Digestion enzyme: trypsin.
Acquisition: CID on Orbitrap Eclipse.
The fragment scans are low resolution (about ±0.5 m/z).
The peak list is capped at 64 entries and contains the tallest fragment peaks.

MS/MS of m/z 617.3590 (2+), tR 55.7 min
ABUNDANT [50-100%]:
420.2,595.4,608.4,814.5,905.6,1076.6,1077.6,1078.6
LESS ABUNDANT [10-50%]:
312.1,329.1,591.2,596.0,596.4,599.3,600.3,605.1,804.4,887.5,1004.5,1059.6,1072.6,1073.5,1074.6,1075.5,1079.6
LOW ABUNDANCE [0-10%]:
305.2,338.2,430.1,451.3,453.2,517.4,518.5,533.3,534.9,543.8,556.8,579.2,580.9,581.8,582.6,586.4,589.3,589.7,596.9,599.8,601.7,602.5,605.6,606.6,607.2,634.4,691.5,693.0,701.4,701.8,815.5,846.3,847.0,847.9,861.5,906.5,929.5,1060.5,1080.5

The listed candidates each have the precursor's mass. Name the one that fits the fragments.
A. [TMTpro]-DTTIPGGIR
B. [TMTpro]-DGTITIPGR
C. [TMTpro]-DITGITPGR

It is C, [TMTpro]-DITGITPGR. Match counts for b and y ions: 3 for A, 7 for B and 13 for C.

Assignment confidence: 0.95
Ion assignments:
* 312.1 = y3-NH3
* 329.1 = y3
* 420.2 = b1
* 533.3 = b2
* 600.3 = y6
* 608.4 = precursor-H2O++
* 634.4 = b3
* 691.5 = b4
* 701.4 = y7
* 804.4 = b5
* 814.5 = y8
* 815.5 = y8 M+1
* 887.5 = b6-H2O
* 905.6 = b6
* 906.5 = b6 M+1
* 1059.6 = b8
* 1060.5 = b8 M+1